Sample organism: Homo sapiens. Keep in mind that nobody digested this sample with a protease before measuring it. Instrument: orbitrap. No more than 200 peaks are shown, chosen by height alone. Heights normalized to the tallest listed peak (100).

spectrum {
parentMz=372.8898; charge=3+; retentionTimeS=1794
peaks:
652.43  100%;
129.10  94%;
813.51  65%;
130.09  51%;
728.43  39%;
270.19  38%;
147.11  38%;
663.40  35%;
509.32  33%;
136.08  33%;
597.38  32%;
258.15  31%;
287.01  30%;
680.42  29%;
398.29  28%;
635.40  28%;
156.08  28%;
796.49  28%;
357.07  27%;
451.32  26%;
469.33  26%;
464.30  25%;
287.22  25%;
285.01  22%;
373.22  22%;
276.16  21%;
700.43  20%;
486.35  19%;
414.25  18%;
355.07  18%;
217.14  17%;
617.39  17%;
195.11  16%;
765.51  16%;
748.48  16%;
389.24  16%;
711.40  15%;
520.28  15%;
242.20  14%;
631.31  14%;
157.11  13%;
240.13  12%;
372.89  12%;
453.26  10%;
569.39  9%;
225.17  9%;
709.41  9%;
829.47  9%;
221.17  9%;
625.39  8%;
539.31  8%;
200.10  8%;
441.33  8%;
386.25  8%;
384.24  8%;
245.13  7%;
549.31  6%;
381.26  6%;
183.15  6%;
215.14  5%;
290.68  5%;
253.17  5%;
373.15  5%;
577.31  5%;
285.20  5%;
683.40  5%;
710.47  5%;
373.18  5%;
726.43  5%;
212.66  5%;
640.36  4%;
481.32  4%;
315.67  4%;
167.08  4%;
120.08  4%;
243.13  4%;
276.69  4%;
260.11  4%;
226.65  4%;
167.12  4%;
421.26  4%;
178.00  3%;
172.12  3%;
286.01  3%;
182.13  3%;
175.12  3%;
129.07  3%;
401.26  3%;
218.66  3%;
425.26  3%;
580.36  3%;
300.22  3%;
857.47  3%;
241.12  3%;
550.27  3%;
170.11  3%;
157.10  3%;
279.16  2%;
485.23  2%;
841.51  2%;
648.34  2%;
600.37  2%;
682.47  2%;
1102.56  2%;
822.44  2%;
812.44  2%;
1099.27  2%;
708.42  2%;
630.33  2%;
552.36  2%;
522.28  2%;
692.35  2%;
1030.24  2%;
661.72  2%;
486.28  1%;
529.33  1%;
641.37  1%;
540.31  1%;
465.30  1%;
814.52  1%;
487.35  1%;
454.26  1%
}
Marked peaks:
| m/z | ion |
|---|---|
| 147.11 | y1 |
| 276.16 | y2 |
| 389.24 | y3 |
| 520.28 | y4 |
| 648.34 | y5 |
| 270.19 | b2 |
| 398.29 | b3 |
| 469.33 | b4 |
| 597.38 | b5 |
| 728.43 | b6 |
| 841.51 | b7 |
| 421.26 | b7++ |
| 129.10 | y1-H2O |
| 130.09 | y1-NH3 |
| 258.15 | y2-H2O |
| 630.33 | y5-H2O |
| 631.31 | y5-NH3 |
| 315.67 | y5-H2O++ |
| 253.17 | b2-NH3 |
| 381.26 | b3-NH3 |
| 451.32 | b4-H2O |
| 226.65 | b4-NH3++ |
| 580.36 | b5-NH3 |
| 290.68 | b5-NH3++ |
| 711.40 | b6-NH3 |
| 242.20 | a2 |
| 441.33 | a4 |
| 569.39 | a5 |
| 700.43 | a6 |
| 813.51 | a7 |
| 372.89 | precursor+++ |
| 814.52 | a7 iso1 |
Peptide: RLKAQMIEK, 0.99
Theoretical neutral mass: 1115.6485 Da
Precursor error: -0.8 ppm
Source protein: Spectrin alpha chain, non-erythrocytic 1 (SPTAN1, Q13813)
Location: 1535-1543
Organism: Homo sapiens
Observed mass: 1115.648 Da
Stretches of unproven order: R1-L2
Apparently also in the isolation window: RISGYNIRH/3 at m/z 372.54, with y1 156.08, b4 414.25, y3 425.26, y4 539.31, b5 577.31